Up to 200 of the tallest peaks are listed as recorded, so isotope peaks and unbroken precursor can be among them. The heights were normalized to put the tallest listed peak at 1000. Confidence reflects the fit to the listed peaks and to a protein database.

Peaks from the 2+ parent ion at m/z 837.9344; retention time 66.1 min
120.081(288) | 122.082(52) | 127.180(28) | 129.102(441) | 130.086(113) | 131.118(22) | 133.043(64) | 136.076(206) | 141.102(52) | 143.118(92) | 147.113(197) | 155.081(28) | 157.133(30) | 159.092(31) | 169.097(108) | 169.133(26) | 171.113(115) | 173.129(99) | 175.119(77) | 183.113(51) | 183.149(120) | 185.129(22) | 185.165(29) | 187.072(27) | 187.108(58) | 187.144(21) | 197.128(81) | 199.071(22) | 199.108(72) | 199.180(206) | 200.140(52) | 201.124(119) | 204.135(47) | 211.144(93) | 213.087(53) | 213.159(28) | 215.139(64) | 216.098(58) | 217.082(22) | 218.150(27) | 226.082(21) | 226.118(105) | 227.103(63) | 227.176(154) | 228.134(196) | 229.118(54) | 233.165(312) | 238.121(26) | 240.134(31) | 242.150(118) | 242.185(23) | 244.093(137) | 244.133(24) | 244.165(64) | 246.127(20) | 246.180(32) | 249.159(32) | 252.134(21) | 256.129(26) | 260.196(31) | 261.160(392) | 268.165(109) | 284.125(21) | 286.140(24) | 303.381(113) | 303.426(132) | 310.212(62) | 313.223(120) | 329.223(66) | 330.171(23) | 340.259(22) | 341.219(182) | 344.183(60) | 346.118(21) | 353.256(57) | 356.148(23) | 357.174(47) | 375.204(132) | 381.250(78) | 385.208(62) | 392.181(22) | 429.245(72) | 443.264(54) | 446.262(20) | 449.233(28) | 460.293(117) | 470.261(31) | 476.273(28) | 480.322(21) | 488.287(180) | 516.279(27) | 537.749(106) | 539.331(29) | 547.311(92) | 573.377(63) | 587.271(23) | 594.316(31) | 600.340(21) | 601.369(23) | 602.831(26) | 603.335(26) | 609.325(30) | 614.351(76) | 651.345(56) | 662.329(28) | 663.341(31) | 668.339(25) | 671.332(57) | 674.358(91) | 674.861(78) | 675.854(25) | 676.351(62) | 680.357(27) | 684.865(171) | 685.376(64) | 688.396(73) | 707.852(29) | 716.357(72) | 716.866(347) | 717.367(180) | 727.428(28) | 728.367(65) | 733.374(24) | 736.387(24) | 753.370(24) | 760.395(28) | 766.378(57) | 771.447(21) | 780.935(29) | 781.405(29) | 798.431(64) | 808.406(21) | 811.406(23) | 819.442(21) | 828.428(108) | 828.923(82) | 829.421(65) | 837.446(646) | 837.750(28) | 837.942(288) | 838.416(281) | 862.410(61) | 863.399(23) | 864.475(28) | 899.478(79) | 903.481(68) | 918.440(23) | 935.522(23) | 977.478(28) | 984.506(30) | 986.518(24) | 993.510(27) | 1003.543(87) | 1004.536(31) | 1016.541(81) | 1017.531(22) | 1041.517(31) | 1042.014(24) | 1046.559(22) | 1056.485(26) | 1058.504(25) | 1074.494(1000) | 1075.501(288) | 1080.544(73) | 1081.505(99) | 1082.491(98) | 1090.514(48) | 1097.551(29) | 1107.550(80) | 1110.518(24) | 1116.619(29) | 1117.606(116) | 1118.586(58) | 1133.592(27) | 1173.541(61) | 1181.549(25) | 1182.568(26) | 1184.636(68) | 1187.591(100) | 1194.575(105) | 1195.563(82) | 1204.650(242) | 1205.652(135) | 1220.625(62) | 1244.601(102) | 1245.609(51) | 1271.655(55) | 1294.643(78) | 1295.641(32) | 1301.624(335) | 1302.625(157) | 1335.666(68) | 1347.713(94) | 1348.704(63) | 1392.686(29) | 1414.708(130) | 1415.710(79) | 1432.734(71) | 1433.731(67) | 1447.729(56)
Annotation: [(120.08, "imm F"), (129.10, "y1-H2O"), (130.09, "y1-NH3"), (147.11, "y1"), (228.13, "internal-IGG"), (233.17, "a2"), (242.19, "y2-H2O"), (260.20, "y2"), (261.16, "b2"), (268.17, "internal-GLP"), (341.22, "internal-IGGL"), (375.20, "internal-FIGG"), (460.29, "a5"), (476.27, "y4"), (488.29, "b5"), (537.75, "y10 2+"), (547.31, "y5"), (573.38, "a6"), (601.37, "b6"), (707.85, "y14 2+"), (733.37, "y7"), (862.41, "y8"), (1056.49, "y10-H2O"), (1074.49, "y10"), (1075.50, "y10 isotope"), (1187.59, "y11"), (1244.60, "y12"), (1245.61, "y12 isotope"), (1301.62, "y13"), (1302.63, "y13 isotope"), (1414.71, "y14"), (1415.71, "y14 isotope")]
Ranked matches:
* IFIGGLPDEADAESIK (secure)
Modified residues: none | Intensity explained: 33% | Bond coverage: 11 of 15 | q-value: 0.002 | Protein's organism: Stylophora pistillata | Precursor neutral mass: 1673.854 Da
Likely interfering peptide: LPVALASM[+15.9949]NVFSPQGK (2+), giving y2 204.14, b2 211.14, b3 310.21, b4 381.25, y4 429.25, y5 516.28, y12 1294.64

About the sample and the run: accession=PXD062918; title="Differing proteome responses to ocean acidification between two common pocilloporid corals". The analysed material came from Stylophora pistillata. Sample details: material: whole body tissue; treatment: seawater pCO2 ~480 ppm (control); time: 62 days; medium: seawater at 28 C; method: Q Exactive HF, label-free. The protease here was trypsin. Spectra were acquired by HCD fragmentation.